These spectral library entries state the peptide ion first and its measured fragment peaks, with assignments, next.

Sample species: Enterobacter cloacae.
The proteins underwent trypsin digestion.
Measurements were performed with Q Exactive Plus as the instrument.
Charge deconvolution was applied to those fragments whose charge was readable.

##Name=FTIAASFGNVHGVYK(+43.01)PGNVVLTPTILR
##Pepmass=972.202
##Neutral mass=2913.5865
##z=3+
221.130|8 <a2>,
231.114|9 <b2-H2O>,
249.125|11 <b2>,
269.126|10 <internal-PGN>,
340.200|8,
344.198|18 <b3-H2O>,
368.195|11 <internal-PGNV>,
433.247|6 <b4>,
599.391|21 <y5>,
700.439|22 <y6>,
798.396|5,
813.524|43 <y7>,
912.593|59 <y8>,
1011.661|15 <y9>,
1125.706|6 <y10>,
1145.581|6 <b11>,
1182.728|7 <y11>,
1202.598|9 <b12>,
1274.646|5,
1279.779|100 <y12>,
1301.669|8 <b13>,
1464.734|10 <b14>,
1481.756|14,
1592.828|12,
1613.946|6 <y14>,
1618.812|7 <b15-NH3>,
1635.833|15 <b15>,
1727.018|5,
1770.029|6 <y16>,
2134.227|9,
2281.295|9,
2368.327|23,
2394.306|8 <y22-NH3>,
2411.326|9 <y22>,
2439.363|21,
2482.375|9 <y23>,
2511.393|15,
2537.379|7,
2553.403|7 <y24>,
2624.484|6
//
Match probability: 0.90